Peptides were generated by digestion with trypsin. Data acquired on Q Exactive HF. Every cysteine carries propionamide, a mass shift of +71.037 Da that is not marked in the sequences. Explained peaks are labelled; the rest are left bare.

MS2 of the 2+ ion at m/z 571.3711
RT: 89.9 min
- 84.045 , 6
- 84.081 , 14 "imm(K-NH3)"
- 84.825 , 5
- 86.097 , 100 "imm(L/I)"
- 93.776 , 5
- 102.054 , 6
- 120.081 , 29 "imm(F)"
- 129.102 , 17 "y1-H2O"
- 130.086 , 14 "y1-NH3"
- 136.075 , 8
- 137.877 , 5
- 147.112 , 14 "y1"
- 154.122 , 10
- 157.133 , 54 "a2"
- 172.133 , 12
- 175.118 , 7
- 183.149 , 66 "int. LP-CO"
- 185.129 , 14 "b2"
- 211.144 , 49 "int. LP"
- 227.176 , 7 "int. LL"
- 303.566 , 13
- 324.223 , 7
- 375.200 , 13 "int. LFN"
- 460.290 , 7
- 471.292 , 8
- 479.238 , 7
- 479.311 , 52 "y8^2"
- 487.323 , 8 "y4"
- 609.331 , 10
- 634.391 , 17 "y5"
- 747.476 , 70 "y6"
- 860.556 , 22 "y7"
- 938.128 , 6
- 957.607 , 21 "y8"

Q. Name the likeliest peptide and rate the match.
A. ALPLLFNLLK (secure)

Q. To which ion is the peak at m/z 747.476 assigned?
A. m/z 747.476 represents y6, namely the last 6 residues (LFNLLK), charge 1+.

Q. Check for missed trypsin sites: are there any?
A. None present.